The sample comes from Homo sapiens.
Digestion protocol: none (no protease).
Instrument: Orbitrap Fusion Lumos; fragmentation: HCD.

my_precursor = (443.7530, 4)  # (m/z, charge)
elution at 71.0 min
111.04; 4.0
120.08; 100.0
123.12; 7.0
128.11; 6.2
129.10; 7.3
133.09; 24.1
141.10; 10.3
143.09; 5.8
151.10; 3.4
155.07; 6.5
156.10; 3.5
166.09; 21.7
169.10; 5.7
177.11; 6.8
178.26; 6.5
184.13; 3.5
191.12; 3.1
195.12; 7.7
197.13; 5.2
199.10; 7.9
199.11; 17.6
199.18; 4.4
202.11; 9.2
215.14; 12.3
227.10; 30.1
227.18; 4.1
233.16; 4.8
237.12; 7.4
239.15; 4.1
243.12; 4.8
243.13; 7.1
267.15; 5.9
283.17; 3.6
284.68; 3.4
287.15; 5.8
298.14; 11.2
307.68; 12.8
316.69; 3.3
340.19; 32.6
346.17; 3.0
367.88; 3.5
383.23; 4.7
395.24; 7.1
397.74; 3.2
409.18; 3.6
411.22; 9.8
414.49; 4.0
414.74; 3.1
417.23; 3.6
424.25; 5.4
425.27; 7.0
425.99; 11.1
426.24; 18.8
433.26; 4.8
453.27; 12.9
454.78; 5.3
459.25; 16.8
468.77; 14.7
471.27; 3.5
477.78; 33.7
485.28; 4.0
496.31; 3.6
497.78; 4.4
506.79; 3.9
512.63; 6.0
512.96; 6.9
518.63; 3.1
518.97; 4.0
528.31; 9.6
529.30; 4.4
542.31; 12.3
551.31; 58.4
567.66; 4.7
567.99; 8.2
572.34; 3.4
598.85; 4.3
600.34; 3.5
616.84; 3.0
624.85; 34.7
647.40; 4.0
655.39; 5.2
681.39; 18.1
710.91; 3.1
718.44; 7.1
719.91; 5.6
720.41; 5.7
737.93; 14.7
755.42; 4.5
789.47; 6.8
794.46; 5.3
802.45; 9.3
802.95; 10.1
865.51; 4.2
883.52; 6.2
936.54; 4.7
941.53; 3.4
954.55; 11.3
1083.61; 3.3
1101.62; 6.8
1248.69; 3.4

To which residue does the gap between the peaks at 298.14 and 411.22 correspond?
The difference is 113.08, which corresponds to leucine or isoleucine (L/I), residue mass 113.08.

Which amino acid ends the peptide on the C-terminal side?
The residue is phenylalanine (F).

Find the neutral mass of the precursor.
1770.983 Da = 4 × (m/z − 1.00728).

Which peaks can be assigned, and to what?
166.09 y1 +F, 237.12 y2 +A, 755.42 y6, 883.52 y7 +K, 954.55 y8 +A, 477.78 y8++, 1101.62 y9 +F, 551.31 y9++, 367.88 y9+++, 1248.69 y10 +F, 624.85 y10++, 681.39 y11++ +L, 737.93 y12++ +L, 802.45 y13++ +E, 567.66 y14+++ +P, 425.99 y14++++, 169.10 b2 +AP, 298.14 b3 +E, 411.22 b4 +L, 512.63 b13+++, 141.10 a2, 383.23 a4, 199.11 int PE-CO, 199.18 int LL-CO, 215.14 int EL-CO, 227.10 int PE, 227.18 int LL, 243.13 int EL, 340.19 int PEL, 453.27 int PELL, 120.08 imm(F), 426.24 y14++++ isotope, 512.96 b13+++ isotope, 567.99 y14+++ isotope, 802.95 y13++ isotope

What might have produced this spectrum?
APELLFFAKRYKAAF
Probability correct: 0.99